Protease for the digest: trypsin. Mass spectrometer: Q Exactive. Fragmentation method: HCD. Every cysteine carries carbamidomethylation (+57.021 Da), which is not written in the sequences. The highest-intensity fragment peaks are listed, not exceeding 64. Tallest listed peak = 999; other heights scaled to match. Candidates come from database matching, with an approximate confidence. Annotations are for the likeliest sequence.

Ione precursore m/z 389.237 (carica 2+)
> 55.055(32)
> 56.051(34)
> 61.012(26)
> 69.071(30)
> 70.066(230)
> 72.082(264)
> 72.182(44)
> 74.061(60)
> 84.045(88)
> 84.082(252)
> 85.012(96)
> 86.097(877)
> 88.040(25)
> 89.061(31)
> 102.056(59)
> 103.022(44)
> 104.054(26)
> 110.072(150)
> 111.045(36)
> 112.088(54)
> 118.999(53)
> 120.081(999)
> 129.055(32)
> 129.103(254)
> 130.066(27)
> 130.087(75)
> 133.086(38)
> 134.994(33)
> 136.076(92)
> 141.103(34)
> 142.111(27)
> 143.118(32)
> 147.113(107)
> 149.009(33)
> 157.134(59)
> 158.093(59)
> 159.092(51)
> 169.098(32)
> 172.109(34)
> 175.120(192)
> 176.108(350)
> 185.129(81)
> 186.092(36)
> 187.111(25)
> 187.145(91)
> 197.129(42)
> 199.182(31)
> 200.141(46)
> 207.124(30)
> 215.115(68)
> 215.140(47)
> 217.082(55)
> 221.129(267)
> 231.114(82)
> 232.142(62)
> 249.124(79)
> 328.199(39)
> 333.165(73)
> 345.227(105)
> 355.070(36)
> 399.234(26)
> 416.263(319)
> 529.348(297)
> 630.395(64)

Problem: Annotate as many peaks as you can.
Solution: 74.06 = immonium T | 86.10 = immonium L/I | 112.09 = immonium R-NH3 | 120.08 = immonium F | 157.13 = int IA-CO | 158.09 = y1-NH3 | 175.12 = y1 | 185.13 = int IA | 187.15 = int TI-CO | 197.13 = int TI-H2O | 215.12 = y2-NH3 | 215.14 = int TI | 221.13 = a2 | 231.11 = b2-H2O | 232.14 = y2 | 249.12 = b2 | 328.20 = y3-NH3 | 345.23 = y3 | 399.23 = y4-NH3 | 416.26 = y4 | 529.35 = y5 | 630.40 = y6

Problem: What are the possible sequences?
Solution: FTIALGR
ID confidence: high, 99%

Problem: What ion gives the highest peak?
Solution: Peak m/z 120.081 -> immonium F: the immonium ion of phenylalanine.

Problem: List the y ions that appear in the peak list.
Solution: y1, y2, y3, y4, y5 and y6.